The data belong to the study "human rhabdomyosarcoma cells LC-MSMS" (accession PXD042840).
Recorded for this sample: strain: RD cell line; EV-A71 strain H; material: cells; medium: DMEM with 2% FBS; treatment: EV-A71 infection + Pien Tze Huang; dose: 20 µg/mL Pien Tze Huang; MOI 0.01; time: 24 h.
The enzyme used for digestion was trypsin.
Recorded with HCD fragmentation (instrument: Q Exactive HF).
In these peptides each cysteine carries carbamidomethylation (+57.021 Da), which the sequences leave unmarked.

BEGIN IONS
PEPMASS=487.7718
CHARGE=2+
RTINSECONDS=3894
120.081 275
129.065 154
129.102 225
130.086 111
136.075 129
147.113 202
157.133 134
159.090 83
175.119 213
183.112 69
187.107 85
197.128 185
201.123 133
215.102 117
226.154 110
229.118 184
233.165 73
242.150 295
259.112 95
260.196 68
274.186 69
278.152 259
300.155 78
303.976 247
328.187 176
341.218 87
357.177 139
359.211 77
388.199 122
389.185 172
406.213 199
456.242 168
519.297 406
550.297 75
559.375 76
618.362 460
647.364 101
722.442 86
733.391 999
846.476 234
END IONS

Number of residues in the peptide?
It has 9 residues.

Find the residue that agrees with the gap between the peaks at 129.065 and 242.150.
That is a gap of 113.085, so it matches leucine or isoleucine (L/I) (residue mass 113.084).

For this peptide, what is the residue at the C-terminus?
K, lysine.

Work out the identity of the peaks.
147.113 y1 +K, 278.152 y2 +M, 406.213 y3 +Q, 519.297 y4 +L, 618.362 y5 +V, 733.391 y6 +D, 846.476 y7 +L, 129.065 b2 +GA, 242.150 b3 +L, 357.177 b4 +D, 456.242 b5 +V, 129.102 y1-H2O, 130.086 y1-NH3, 388.199 y3-H2O, 389.185 y3-NH3, 187.107 int. DV-CO, 201.123 int. LD-CO, 215.102 int. DV, 229.118 int. LD, 300.155 int. ALD, 328.187 int. LDV, 341.218 int. VLQ

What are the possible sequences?
GALDVLQMK
P(correct): 0.99
Lower-ranked matches: none close

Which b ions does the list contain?
b2, b3, b4 and b5.

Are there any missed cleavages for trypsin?
No, none.

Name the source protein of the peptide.
Small ribosomal subunit protein uS2B (RPSA2, A0A8I5KQE6), residues 3 to 11; it is shared, with other genes numbering 1.